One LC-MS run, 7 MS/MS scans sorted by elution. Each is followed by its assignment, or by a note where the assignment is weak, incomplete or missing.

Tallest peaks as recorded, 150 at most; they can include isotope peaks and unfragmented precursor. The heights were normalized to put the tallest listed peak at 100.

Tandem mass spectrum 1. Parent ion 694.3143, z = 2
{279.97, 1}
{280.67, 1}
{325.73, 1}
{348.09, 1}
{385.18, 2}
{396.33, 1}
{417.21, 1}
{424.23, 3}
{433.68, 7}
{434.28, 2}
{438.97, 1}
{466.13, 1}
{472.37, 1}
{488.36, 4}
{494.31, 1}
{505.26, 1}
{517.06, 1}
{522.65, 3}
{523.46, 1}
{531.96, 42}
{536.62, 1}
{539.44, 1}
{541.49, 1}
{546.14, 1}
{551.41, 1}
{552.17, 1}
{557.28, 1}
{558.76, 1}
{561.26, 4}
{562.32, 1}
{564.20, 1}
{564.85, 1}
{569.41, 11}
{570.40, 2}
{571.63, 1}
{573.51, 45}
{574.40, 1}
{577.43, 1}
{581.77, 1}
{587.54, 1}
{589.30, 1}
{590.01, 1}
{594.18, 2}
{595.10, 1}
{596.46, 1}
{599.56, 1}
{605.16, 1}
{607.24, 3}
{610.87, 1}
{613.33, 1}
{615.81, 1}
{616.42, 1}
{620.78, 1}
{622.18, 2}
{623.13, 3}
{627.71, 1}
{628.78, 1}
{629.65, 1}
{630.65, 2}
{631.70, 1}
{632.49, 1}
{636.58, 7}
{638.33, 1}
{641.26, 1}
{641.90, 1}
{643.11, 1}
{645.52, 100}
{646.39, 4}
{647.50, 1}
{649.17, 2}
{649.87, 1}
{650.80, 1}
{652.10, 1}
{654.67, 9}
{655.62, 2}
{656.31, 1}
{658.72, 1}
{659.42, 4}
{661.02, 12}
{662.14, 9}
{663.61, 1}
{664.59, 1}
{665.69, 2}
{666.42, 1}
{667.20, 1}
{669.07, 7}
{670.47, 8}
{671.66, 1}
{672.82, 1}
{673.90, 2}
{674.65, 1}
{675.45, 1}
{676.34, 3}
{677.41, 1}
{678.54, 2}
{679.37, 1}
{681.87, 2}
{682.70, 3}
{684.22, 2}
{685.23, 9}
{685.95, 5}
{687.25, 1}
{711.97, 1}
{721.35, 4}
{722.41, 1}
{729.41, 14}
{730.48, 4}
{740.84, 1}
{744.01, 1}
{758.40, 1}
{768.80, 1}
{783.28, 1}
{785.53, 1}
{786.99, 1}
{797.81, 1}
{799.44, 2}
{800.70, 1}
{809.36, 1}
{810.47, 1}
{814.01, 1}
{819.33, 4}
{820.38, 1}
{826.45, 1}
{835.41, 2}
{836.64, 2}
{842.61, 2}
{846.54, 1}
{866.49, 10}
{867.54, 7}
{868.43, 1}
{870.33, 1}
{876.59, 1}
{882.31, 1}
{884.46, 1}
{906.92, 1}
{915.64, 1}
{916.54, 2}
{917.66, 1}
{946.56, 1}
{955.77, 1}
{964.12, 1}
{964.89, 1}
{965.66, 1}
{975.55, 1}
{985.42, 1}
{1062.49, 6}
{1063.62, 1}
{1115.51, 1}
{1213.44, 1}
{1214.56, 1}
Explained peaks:
prec-H3PO4++ 645.52
y10-H3PO4++ 573.51
y9++ 531.96
y6 729.41
y5 569.41
y7 866.49
prec-H2O++ 685.23
y7++ 433.68
y9 1062.49
b6 659.42
b7 819.33
b7-H3PO4 721.35
b6-H3PO4 561.26
y6 iso1 730.48
b5-H3PO4 424.23
y5 iso1 570.40
y9 iso1 1063.62
b7 iso1 820.38
b7-H3PO4 iso1 722.41
b6-H3PO4 iso1 562.32
Leading candidate: SGT[Phospho]PVHC[Carbamidomethyl]PSPIR
Reliability: highly likely, 90%
Alternative assignments: S[Phospho]GTPVHC[Carbamidomethyl]PSPIR - less likely, 5%
Molecular formula: C55H91N18O20PS
Explained intensity: 57%
From protein: BAG family molecular chaperone regulator 3 (Bag3, Q9JLV1)

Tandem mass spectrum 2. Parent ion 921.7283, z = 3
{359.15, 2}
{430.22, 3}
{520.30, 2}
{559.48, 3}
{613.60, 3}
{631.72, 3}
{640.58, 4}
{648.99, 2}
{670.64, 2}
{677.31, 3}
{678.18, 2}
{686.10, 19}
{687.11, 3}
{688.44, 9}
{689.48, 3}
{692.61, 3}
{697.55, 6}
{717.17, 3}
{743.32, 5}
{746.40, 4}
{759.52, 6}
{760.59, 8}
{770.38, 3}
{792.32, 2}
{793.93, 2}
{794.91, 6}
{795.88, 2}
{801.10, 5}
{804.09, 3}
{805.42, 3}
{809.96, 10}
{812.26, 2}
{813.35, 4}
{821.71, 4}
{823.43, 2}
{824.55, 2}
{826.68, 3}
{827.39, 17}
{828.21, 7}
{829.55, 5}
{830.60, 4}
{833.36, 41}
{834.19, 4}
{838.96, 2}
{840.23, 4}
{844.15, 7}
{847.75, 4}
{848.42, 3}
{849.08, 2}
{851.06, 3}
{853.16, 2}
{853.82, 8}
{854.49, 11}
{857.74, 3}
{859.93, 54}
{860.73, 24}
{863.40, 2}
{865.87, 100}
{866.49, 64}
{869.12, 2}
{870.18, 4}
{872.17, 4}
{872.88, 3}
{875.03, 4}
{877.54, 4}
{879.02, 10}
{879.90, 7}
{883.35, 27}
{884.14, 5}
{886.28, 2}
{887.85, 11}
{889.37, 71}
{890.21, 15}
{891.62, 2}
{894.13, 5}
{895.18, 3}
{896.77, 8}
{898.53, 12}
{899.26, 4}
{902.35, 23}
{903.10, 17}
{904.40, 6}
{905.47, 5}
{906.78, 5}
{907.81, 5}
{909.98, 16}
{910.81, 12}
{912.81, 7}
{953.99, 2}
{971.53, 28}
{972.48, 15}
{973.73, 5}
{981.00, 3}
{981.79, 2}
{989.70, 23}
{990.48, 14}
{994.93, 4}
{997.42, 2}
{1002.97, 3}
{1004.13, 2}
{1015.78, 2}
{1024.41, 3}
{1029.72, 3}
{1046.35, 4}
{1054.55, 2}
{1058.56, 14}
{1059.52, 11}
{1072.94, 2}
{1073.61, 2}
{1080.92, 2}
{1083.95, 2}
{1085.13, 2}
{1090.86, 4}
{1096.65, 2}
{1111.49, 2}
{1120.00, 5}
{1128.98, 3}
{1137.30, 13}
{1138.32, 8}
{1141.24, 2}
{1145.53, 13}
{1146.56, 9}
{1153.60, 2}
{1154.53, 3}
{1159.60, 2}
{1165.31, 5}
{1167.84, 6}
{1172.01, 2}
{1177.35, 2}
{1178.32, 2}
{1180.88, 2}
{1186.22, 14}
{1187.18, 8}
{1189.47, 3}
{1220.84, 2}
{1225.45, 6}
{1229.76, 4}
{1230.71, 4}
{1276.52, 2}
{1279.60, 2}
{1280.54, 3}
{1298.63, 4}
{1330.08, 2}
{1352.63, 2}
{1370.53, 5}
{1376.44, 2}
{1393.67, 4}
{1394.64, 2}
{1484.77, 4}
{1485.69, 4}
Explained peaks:
y24+++ 865.87
prec-H3PO4+++ 889.37
y24-H2O+++ 859.93
y24-H3PO4+++ 833.36
y9 971.53
b8 883.35
y19++ 989.70
y13++ 686.10
y9 iso1 972.48
y22++ 1186.22
y10 1058.56
y22-H3PO4++ or y21++ 1137.30
y11 1145.53
y10 iso1 1059.52
b17-H2O++ 887.85
b15++ 809.96
b13-H2O++ or b7-H3PO4 688.44
y11 iso1 1146.56
y7 759.52
y14 1484.77
b13 1393.67
y14 iso1 1485.69
y4 430.22
b13 iso1 1394.64
b12 1279.60
Leading candidate: APHSPES[Phospho]PGHSDNPQSSPDSLEASPR
Reliability: more likely than not, 70%
Alternative assignments: APHS[Phospho]PESPGHSDNPQSSPDSLEASPR - less likely, 15%; APHSPESPGHS[Phospho]DNPQSSPDSLEASPR - less likely, 10%
From protein: PGC-1 and ERR-induced regulator in muscle protein 1 (Perm1, Q149B8)

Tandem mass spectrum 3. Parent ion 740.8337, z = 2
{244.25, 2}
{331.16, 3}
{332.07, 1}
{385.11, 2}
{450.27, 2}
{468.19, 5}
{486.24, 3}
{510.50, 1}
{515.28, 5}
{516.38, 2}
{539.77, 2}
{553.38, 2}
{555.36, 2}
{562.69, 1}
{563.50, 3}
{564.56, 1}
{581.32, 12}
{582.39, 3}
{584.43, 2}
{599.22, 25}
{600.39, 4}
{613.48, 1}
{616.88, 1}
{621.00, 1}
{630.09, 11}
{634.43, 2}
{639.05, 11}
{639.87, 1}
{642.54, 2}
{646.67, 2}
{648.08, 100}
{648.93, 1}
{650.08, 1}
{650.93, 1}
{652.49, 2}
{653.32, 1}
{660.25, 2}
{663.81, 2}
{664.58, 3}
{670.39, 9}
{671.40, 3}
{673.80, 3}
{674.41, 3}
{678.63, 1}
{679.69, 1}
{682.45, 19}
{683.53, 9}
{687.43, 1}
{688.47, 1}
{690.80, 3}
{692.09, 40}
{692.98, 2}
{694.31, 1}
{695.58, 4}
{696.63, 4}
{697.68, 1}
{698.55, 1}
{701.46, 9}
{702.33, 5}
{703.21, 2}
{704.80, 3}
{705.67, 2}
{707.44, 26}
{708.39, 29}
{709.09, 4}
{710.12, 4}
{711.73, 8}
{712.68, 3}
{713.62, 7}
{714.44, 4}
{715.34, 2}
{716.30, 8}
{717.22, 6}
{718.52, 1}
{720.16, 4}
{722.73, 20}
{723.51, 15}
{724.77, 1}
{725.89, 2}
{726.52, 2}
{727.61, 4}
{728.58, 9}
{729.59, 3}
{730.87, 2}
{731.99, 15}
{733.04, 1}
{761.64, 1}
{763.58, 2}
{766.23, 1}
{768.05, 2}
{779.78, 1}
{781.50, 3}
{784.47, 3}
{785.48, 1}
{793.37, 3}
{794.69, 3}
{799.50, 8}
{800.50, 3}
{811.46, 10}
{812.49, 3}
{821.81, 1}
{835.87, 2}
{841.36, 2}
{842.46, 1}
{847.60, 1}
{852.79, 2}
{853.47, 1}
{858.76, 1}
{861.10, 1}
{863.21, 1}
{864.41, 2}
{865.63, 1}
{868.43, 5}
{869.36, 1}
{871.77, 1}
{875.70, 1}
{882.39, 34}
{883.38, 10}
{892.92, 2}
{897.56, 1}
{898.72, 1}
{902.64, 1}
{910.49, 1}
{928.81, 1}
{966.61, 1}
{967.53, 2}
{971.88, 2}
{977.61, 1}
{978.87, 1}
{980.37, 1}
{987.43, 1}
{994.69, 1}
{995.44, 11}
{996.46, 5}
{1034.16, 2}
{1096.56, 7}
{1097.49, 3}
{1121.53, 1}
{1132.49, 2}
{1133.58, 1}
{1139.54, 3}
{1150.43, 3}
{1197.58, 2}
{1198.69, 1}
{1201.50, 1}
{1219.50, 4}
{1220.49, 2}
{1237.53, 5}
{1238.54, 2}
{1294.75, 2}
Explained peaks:
y12++ 648.08
prec-H3PO4++ 692.09
y8 882.39
b6 599.22
y6 682.45
prec-H2O++ 731.99
b6-H2O 581.32
y12-H2O++ 639.05
y9 995.44
y8 iso1 883.38
y7 811.46
b7 670.39
b8 799.50
y10 1096.56
b9-H3PO4 868.43
y5 515.28
y9 iso1 996.46
b5-H2O 468.19
b12 1237.53
b6 iso1 600.39
b12-H2O 1219.50
y7-H2O 793.37
y8-H3PO4 784.47
b8 iso1 800.50
y7 iso1 812.49
y3 331.16
b11 1150.43
b5 486.24
b6-H2O iso1 582.39
b8-H2O 781.50
y10 iso1 1097.49
b12-H3PO4 1139.54
b7 iso1 671.40
b11-H2O 1132.49
b12-H2O iso1 1220.49
b7-H2O 652.49
y8-H2O 864.41
y5 iso1 516.38
b12 iso1 1238.54
b11-H2O iso1 1133.58
b9-H3PO4 iso1 869.36
y8-H3PO4 iso1 785.48
b7-H2O iso1 653.32
Leading candidate: DAPTTLAES[Phospho]PSSPK
Reliability: almost certain, 99%
Molecular formula: C59H98N15O27P
Explained intensity: 55%
From protein: Nascent polypeptide-associated complex subunit alpha, muscle-specific form (Naca, P70670)

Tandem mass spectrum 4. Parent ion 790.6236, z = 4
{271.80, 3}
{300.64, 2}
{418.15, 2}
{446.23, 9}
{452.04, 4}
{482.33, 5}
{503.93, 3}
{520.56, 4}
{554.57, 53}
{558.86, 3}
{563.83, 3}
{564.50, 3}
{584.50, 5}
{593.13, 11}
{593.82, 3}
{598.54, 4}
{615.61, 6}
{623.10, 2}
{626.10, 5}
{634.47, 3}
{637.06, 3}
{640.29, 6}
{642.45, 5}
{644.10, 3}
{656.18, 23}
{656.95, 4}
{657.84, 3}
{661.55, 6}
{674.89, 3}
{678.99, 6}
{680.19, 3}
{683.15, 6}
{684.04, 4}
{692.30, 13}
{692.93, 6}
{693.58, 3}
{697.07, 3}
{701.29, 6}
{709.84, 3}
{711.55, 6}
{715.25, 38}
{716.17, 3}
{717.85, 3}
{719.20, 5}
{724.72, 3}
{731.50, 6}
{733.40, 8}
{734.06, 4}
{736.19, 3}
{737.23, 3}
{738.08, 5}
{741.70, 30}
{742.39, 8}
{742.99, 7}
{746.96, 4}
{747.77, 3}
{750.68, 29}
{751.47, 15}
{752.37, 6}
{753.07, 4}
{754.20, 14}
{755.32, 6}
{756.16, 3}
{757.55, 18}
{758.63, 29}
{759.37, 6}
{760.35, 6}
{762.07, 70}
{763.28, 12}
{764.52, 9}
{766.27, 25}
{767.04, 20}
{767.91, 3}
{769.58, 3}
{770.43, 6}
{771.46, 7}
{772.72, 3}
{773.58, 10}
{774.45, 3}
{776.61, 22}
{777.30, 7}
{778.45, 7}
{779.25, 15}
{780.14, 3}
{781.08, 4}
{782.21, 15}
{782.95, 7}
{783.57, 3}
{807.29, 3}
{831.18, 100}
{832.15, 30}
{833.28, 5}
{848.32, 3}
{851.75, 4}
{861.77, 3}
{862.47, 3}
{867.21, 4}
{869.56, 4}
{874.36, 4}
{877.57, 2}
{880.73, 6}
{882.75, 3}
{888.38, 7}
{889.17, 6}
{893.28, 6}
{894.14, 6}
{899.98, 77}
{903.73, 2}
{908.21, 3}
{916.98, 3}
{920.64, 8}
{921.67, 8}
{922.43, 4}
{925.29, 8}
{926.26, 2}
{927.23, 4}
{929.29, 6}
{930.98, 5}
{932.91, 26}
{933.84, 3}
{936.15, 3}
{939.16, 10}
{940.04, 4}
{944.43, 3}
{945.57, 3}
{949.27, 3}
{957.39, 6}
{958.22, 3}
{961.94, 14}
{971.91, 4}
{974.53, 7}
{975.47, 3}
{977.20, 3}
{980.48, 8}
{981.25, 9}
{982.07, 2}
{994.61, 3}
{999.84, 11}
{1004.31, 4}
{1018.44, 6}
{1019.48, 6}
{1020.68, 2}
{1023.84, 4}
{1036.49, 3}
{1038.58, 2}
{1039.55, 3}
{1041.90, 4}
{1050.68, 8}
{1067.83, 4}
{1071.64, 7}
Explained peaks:
y16++ 831.18
y16+++ 554.57
b15++ 750.68
prec-H3PO4++++ 766.27
y12++ 656.18
y15++ 782.21
y14++ 754.20
y30+++ 999.84
y18++ 939.16
y15-H2O++ 773.58
b5-H2O 446.23
b10 1018.44
y9 1039.55
Leading candidate: YGGSVGSRSS[Phospho]PPATDPGPVPSSPSQEPPTKR
Reliability: more likely than not, 65%
Alternative assignments: YGGS[Phospho]VGSRSSPPATDPGPVPSSPSQEPPTKR - less likely, 15%; YGGSVGSRS[Phospho]SPPATDPGPVPSSPSQEPPTKR - less likely, 10%; YGGSVGS[Phospho]RSSPPATDPGPVPSSPSQEPPTKR - less likely, 10%
From protein: UBX domain-containing protein 1 (Ubxn1, Q922Y1)

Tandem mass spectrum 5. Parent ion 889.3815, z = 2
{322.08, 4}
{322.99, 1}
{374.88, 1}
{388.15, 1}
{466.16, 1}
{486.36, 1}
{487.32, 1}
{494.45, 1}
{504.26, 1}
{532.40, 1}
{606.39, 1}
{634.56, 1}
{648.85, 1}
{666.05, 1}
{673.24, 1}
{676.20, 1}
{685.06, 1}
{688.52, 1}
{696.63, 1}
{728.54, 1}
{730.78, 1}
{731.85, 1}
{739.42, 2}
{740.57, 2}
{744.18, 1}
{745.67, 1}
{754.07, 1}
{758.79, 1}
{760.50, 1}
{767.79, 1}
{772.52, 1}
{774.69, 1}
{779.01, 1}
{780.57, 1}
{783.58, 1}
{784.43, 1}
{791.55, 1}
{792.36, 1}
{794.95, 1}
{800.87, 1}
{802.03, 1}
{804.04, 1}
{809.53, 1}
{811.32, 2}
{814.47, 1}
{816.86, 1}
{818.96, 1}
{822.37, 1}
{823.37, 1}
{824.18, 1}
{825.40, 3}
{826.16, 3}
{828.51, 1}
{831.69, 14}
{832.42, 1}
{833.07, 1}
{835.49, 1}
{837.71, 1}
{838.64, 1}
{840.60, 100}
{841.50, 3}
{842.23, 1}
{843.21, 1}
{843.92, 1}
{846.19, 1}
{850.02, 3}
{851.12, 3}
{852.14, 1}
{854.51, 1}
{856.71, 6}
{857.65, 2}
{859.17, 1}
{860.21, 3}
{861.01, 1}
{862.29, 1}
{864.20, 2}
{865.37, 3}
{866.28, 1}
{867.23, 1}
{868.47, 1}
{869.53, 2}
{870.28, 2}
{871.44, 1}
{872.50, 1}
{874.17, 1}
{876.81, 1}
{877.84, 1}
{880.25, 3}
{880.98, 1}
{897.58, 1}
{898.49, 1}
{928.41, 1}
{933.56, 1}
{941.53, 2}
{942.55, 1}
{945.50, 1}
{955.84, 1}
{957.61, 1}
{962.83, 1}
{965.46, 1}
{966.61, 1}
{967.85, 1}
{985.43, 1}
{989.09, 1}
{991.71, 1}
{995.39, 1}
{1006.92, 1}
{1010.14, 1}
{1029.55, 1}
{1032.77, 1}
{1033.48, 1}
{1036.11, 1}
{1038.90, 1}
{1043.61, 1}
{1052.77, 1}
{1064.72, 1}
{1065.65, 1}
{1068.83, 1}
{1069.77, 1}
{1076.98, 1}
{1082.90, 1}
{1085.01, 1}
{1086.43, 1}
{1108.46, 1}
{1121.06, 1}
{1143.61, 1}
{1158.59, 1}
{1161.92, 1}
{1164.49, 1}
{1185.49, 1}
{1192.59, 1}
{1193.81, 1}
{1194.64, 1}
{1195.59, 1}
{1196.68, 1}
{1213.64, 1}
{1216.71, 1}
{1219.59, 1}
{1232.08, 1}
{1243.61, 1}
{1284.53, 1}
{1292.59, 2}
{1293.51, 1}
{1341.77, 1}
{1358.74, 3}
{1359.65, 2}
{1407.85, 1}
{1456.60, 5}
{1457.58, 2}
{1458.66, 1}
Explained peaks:
prec-H3PO4++ 840.60
b14 1456.60
y2 322.08
b14-H3PO4 1358.74
prec-H2O++ 880.25
y14-H3PO4++ 740.57
b14 iso1 1457.58
b14-H3PO4 iso1 1359.65
Leading candidate: SLERPSS[Phospho]SASMAGDFR
Reliability: about even, 45%
Alternative assignments: SLERPS[Phospho]SSASMAGDFR - less likely, 30%; SLERPSSS[Phospho]ASMAGDFR - less likely, 5%
From protein: Sorbin and SH3 domain-containing protein 2 (Sorbs2, Q3UTJ2)

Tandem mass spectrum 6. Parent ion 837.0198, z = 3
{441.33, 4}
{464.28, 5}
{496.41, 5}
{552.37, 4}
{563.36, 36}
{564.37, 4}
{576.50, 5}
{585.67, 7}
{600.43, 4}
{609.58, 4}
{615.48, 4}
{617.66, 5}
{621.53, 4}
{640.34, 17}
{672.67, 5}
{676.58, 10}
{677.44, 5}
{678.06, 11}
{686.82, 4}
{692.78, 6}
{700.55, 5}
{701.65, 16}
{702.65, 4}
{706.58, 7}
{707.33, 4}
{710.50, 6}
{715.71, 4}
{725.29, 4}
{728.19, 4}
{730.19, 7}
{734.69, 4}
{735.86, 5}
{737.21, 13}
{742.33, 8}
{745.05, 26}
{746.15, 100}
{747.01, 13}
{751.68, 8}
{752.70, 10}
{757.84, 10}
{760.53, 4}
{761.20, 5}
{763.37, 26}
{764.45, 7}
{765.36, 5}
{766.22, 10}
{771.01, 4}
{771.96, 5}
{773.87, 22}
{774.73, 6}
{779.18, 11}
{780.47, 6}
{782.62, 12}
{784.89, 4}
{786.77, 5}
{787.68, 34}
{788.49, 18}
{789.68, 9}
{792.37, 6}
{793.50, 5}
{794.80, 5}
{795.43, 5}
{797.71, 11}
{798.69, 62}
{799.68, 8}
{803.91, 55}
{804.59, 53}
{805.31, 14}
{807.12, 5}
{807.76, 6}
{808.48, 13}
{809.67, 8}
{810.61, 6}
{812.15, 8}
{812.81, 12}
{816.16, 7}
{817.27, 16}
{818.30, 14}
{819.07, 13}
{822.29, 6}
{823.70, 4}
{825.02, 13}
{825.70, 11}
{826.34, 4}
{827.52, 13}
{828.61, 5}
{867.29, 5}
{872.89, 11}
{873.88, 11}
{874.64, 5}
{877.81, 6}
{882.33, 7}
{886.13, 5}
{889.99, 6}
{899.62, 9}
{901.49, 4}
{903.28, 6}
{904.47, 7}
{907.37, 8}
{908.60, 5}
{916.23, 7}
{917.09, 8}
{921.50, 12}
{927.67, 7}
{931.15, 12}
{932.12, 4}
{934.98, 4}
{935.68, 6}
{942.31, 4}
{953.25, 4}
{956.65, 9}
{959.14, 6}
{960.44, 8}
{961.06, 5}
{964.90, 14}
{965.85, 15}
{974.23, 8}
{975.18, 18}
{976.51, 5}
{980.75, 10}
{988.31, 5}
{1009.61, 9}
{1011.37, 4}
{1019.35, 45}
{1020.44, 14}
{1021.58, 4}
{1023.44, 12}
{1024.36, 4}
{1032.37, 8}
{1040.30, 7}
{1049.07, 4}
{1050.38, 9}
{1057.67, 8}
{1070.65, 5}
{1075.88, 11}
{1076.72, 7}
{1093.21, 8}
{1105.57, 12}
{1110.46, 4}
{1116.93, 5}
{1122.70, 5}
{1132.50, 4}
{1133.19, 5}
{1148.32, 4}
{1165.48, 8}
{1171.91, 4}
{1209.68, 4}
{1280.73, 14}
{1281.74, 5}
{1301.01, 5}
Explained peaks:
y14++ 746.15
prec-H3PO4+++ 804.59
b9 1019.35
y5 563.36
b14++ 787.68
y7 763.37
b9 iso1 1020.44
y12 1280.73
b7-H2O 805.31
b16-H3PO4++ 825.02
b9-H3PO4 921.50
b19++ 1023.44
y6 676.58
y10 1050.38
y11 1165.48
y7 iso1 764.45
y12 iso1 1281.74
y6 iso1 677.44
y4 464.28
y5 iso1 564.37
Leading candidate: AS[Phospho]SSRSS[Phospho]PVPIDDDTASIVSSDR
Reliability: less likely, 20%
Alternative assignments: ASS[Phospho]SRSS[Phospho]PVPIDDDTASIVSSDR - less likely, 15%; ASSS[Phospho]RSS[Phospho]PVPIDDDTASIVSSDR - less likely, 15%; ASSSRS[Phospho]S[Phospho]PVPIDDDTASIVSSDR - less likely, 10%

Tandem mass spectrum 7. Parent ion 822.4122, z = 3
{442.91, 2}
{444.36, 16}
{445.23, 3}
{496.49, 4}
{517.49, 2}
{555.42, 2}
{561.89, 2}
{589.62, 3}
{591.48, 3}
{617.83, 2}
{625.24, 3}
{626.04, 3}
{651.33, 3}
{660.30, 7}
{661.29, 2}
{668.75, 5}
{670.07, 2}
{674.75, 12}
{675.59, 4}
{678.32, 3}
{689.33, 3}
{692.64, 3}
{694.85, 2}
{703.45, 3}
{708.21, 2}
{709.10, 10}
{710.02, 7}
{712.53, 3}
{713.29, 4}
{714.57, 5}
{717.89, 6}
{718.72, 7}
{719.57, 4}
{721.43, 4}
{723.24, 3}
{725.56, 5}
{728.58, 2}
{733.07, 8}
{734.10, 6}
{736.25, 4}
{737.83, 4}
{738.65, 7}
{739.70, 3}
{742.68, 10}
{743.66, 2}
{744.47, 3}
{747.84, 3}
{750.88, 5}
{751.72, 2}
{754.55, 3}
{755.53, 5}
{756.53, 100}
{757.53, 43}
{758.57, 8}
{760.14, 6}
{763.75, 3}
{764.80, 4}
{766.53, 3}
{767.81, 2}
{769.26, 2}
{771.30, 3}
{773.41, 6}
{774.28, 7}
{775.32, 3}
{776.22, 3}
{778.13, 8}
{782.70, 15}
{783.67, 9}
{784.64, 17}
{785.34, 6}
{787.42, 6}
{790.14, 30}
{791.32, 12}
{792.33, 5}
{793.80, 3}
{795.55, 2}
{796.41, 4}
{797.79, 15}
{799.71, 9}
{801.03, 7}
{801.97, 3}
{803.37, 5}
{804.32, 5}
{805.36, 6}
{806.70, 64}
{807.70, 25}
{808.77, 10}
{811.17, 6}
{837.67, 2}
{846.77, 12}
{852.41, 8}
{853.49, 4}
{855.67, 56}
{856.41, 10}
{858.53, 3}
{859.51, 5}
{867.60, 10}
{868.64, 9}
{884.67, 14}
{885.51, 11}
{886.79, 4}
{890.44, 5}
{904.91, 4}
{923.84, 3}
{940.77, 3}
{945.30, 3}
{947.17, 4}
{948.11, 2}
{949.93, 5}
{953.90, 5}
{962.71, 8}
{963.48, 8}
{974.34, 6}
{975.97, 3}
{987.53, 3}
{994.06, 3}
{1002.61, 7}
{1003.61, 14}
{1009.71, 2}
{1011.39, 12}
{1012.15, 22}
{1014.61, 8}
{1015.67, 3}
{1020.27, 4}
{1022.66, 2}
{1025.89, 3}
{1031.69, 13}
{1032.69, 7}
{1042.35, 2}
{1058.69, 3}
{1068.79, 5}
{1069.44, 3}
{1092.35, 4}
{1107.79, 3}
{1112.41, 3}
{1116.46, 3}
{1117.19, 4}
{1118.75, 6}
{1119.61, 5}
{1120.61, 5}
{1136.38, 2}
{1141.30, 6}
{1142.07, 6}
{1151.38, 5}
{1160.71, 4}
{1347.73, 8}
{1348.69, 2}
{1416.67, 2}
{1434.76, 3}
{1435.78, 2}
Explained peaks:
y7 756.53
b16-H3PO4++ 806.70
b16++ 855.67
y7 iso1 757.53
prec-H3PO4+++ 790.14
y4 444.36
b15-H2O++ 782.70
b10-NH3 1003.61
y8 884.67
y9 1031.69
b20-H3PO4++ or b19++ 1011.39
b16-H2O++ 846.77
b14-H2O++ 709.10
b15-H3PO4++ 742.68
y8-NH3 867.60
b8 852.41
b13 1347.73
y9 iso1 1032.69
y10 1118.75
b8 iso1 853.49
y4 iso1 445.23
b14 1434.76
b13 iso1 1348.69
b14 iso1 1435.78
Leading candidate: AIS[Phospho]SEGARPAVDLSFQPSQPLSK
Reliability: about even, 45%
Alternative assignments: AISS[Phospho]EGARPAVDLSFQPSQPLSK - about even, 45%
From protein: Tuberin (Tsc2, Q61037)

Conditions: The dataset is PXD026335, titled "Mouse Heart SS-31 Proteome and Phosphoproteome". Sampled organism(s): Mus musculus. Conditions of this sample: material: heart; extract: phosphopeptide enrichment (Fe-IMAC); method: LTQ Orbitrap Velos, CID ion trap MS/MS. Digestion: trypsin. The technique used to fragment the peptides was CID. Fragment masses are of low resolution, good to about 0.5 m/z.